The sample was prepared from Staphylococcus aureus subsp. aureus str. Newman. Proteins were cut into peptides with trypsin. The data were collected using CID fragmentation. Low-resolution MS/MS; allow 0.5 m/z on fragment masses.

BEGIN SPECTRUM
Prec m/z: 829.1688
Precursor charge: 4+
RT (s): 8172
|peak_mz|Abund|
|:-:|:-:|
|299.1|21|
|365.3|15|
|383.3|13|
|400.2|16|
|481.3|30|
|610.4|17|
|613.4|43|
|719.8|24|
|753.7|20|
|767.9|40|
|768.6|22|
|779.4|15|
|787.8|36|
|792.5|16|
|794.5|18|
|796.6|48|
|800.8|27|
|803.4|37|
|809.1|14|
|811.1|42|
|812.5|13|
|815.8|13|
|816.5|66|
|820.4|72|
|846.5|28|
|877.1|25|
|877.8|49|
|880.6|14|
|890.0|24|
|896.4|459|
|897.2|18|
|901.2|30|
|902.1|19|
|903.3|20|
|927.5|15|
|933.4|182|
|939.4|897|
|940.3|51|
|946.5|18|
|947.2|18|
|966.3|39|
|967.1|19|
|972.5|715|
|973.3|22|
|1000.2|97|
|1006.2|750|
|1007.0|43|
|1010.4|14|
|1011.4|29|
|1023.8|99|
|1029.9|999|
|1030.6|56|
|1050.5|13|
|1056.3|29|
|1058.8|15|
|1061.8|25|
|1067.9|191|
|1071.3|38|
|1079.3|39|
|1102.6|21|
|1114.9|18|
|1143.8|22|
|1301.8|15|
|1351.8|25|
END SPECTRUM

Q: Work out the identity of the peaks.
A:
613.4 → y5
811.1 → y14^2
846.5 → y15^2 +A
1079.3 → y19^2
1143.8 → y20^2 +E
939.4 → y25^3
972.5 → y26^3 +V
1006.2 → y27^3 +T
1029.9 → y28^3 +A
1067.9 → y29^3 +N
481.3 → b5-18
1011.4 → b10-17
933.4 → y25-18^3 or b26^3
1000.2 → b28^3 or y27-18^3
1023.8 → y28-18^3 or y28-17^3

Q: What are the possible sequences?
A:
  LNATVEGTELEHQSLADMIANLDK(+8.01)VPEAMR(+10.01) (99%)

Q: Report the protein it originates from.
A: Superoxide dismutase [Mn/Fe] 2 (sodM, P66830), residues 39 to 68.